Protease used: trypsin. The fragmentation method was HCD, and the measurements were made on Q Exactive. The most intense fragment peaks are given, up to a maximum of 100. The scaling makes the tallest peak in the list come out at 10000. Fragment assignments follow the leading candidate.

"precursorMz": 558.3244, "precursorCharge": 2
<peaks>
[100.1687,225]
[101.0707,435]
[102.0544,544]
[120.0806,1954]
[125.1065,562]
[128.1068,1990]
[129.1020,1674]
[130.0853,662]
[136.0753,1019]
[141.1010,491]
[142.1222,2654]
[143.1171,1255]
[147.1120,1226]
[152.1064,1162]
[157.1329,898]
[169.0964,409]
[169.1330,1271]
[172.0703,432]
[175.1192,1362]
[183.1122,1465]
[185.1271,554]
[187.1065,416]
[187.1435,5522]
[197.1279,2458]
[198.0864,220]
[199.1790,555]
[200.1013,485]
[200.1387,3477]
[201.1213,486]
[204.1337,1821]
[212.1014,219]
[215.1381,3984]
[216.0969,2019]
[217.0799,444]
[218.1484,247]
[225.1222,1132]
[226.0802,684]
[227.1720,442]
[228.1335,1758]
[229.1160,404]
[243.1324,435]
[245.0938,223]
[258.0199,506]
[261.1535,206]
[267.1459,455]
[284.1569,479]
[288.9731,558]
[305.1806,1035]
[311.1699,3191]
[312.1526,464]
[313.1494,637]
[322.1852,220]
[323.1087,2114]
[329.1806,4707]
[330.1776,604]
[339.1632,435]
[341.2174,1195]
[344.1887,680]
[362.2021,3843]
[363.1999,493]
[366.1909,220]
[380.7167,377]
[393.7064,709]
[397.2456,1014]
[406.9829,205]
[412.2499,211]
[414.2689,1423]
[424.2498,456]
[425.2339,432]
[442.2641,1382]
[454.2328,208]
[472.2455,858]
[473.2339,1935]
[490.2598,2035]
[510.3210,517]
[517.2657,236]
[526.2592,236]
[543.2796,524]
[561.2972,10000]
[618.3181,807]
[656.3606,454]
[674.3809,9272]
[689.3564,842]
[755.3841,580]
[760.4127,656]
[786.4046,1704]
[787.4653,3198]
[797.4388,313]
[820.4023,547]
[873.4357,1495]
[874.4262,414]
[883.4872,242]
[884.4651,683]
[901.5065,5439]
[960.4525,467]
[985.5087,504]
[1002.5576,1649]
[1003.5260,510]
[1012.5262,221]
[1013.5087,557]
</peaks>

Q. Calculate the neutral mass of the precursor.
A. By the relation M = (m/z − 1.00728) × 2, M is 1114.634 Da.

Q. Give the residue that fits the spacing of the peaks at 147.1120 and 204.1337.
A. Measured gap 57.0217 versus residue mass 57.0215: a match to glycine (G).

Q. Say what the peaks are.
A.
* 147.11 = y(1)
* 204.13 = y(2)
* 305.18 = y(3)
* 362.20 = y(4)
* 490.26 = y(5)
* 561.30 = y(6)
* 674.38 = y(7)
* 787.47 = y(8)
* 901.51 = y(9)
* 1002.56 = y(10)
* 215.14 = b(2)
* 329.18 = b(3)
* 442.26 = b(4)
* 129.10 = y(1)-H2O
* 130.09 = y(1)-NH3
* 187.11 = y(2)-NH3
* 344.19 = y(4)-H2O
* 472.25 = y(5)-H2O
* 473.23 = y(5)-NH3
* 197.13 = b(2)-H2O
* 311.17 = b(3)-H2O
* 312.15 = b(3)-NH3
* 424.25 = b(4)-H2O
* 425.23 = b(4)-NH3
* 187.14 = a(2)
* 414.27 = a(4)
* 157.13 = internal-LA-CO
* 185.13 = internal-LA
* 198.09 = internal-TN-H2O
* 200.10 = internal-AQ
* 200.14 = internal-NL-CO
* 216.10 = internal-TN
* 228.13 = internal-NL
* 341.22 = internal-NLL
* 101.07 = Imm-Q

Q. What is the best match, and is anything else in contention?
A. LTNLLAQGTGK [almost certain]